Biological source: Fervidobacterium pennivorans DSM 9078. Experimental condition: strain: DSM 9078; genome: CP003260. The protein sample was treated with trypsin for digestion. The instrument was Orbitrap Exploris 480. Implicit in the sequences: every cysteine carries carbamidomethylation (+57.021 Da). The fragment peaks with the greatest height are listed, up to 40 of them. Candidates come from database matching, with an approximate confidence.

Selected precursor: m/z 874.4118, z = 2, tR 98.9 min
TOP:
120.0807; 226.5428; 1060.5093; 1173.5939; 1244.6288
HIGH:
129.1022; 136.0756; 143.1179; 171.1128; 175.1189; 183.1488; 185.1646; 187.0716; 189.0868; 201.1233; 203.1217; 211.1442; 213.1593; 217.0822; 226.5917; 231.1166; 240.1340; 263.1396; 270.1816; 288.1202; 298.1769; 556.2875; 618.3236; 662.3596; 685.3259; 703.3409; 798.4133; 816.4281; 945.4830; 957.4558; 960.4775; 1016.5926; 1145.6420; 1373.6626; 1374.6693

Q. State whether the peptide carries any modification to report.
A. No, nothing to report.

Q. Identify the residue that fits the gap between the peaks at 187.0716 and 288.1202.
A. The observed gap, 101.0486, agrees with the residue mass of threonine (T), 101.0477.

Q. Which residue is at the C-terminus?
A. R, arginine.

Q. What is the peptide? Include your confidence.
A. ADTSEAIDFLEFYAR
Estimated probability: 99%

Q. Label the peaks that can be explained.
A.
120.0807 → F immonium
136.0756 → Y immonium
175.1189 → y1
187.0716 → b2
189.0868 → internal TS
217.0822 → internal DT
288.1202 → b3
556.2875 → y4
685.3259 → y5
798.4133 → y6
945.4830 → y7
1060.5093 → y8
1173.5939 → y9
1244.6288 → y10
1373.6626 → y11
1374.6693 → y11 M+1

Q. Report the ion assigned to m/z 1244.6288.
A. The identity of the m/z 1244.6288 peak is y10: the last 10 residues (AIDFLEFYAR), charge 1+.